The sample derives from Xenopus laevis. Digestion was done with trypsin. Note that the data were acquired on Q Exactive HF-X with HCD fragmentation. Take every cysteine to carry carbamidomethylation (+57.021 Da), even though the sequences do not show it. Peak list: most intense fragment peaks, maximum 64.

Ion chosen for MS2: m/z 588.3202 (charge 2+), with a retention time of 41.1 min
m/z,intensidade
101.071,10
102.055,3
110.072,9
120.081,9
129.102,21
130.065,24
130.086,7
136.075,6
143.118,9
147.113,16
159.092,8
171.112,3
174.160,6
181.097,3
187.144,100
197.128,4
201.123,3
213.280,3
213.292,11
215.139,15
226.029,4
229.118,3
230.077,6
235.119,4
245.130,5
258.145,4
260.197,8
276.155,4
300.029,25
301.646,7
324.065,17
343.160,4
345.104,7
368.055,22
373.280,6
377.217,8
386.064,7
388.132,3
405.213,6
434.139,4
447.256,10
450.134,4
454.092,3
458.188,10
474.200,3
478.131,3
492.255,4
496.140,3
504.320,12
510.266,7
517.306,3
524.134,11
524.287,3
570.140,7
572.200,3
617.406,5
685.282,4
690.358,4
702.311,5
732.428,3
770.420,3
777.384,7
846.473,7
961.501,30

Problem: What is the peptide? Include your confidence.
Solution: TLDNDIMLIK
How sure: very strong

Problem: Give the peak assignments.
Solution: y1-H2O at 129.102, y1-NH3 at 130.086, y1 at 147.113, a2 at 187.144, b2-H2O at 197.128, b2 at 215.139, y2 at 260.197, int. LDN at 343.160, int. DND at 345.104, y3 at 373.280, int. LDND at 458.188, int. NDIM at 474.200, y4 at 504.320, y5 at 617.406, y6 at 732.428, y7 at 846.473, y8 at 961.501